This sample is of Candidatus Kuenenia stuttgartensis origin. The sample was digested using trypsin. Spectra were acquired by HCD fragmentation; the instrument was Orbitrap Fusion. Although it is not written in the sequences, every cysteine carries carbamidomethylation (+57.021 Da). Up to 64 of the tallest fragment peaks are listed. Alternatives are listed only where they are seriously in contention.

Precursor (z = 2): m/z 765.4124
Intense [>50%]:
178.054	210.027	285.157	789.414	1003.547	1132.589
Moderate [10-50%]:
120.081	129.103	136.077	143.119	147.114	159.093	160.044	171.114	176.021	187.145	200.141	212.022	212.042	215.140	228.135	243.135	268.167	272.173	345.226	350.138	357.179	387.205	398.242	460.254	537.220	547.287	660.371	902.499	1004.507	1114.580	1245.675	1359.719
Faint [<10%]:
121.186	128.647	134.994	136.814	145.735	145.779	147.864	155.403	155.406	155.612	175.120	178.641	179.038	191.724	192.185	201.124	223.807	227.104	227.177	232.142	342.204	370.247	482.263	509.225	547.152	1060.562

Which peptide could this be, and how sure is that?
GINLETLELSDLGR (0.99)

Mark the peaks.
1003.547 is y(9), 285.157 is b(3), 1132.589 is y(10), 789.414 is y(7), 902.499 is y(8), 143.119 is a(2), 660.371 is y(6), 547.287 is y(5), 345.226 is y(3), 228.135 is int. IN, 187.145 is int. TL-28, 1245.675 is y(11), 171.114 is b(2), 200.141 is int. IN-28, 215.140 is int. TL, 1114.580 is y(10)-18, 460.254 is y(4), 357.179 is int. NLE, 398.242 is b(4), 243.135 is int. LE, 1359.719 is y(12), 175.120 is y(1), 370.247 is a(4), 201.124 is int. LS, 232.142 is y(2)

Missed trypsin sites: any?
There are none.